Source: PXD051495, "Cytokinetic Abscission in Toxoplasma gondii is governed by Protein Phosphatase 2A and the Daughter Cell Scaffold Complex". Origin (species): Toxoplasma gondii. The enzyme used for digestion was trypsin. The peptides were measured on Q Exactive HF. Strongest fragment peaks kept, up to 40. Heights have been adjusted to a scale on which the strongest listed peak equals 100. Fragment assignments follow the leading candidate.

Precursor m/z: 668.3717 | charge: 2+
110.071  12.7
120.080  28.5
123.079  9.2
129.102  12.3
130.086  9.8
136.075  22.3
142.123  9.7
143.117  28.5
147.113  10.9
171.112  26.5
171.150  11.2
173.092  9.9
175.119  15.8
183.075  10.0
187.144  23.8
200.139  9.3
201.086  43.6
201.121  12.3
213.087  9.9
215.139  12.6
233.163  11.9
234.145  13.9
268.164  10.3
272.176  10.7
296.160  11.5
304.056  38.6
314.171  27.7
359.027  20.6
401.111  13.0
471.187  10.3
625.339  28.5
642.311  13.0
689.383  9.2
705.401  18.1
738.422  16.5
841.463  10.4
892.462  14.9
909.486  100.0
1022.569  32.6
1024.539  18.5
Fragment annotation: y1+ +R (175.119), y5+ (625.339), y6+ +I (738.422), y8+ +GN (909.486), y9+ +I (1022.569), b2+ +EA (201.086), b3+ +L (314.171), y8-NH3+ (892.462), b2-H2O+ (183.075), b3-H2O+ (296.160), a2+ (173.092), internal IG-CO (143.117), internal IG (171.112), Imm-H (110.071)
Proposed sequence: EALIGNIAEHLR
Chance of being right: 0.99
Could also be: none close
Modifications: none | Theoretical neutral mass: 1334.7306 Da | Matched intensity: 50% | Bonds covered: 6 of 11